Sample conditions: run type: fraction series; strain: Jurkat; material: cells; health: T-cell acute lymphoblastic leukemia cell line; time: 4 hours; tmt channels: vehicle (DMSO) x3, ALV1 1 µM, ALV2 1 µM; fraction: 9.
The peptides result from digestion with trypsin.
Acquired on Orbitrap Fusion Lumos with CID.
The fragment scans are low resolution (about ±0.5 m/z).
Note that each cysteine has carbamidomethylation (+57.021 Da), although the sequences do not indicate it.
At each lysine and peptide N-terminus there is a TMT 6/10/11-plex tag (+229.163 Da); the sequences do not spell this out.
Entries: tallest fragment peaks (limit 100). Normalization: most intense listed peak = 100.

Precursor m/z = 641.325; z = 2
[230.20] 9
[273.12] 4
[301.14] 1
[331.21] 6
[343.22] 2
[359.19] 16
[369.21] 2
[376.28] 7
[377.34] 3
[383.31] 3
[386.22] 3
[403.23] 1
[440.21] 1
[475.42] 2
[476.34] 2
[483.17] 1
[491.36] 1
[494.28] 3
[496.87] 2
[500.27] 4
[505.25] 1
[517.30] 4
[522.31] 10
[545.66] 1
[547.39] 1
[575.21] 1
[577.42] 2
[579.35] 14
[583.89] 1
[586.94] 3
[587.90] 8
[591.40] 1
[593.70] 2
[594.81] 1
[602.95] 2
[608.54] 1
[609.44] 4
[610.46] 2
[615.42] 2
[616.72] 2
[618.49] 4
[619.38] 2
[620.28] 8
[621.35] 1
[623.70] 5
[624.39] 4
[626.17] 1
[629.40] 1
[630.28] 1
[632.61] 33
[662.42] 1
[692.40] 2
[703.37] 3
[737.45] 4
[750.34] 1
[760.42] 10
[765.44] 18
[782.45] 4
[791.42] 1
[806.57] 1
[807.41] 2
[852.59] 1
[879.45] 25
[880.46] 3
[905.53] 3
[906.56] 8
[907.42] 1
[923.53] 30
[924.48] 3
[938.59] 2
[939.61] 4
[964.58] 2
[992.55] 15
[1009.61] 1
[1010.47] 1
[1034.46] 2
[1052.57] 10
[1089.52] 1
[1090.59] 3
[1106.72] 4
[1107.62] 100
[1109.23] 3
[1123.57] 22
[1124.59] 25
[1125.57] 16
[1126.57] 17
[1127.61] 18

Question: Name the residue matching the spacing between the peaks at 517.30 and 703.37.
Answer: Between the peaks lies a gap of 186.07, matching tryptophan (W), for which the residue mass is 186.08.

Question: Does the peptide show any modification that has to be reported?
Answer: No.

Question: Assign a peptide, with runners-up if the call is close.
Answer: EYGWNLDR
P(correct): 99%
Other possibilities: -

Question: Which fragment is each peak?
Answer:
y4	517.30
y5 +W	703.37
y6 +G	760.42
y7 +Y	923.53
b1 +E	359.19
b2 +Y	522.31
b3 +G	579.35
b4 +W	765.44
b5 +N	879.45
b6 +L	992.55
b7 +D	1107.62
y2-NH3	273.12
y3-NH3	386.22
y4-NH3	500.27
y7-H2O	905.53
b7-NH3	1090.59
a1	331.21
a2	494.28
a4	737.45
p-H2O++	632.61
b5 iso1	880.46
y7 iso1	924.48

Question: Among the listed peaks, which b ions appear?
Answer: b1, b2, b3, b4, b5, b6 and b7.

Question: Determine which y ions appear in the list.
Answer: y4, y5, y6 and y7.

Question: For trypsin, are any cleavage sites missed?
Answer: The peptide contains none.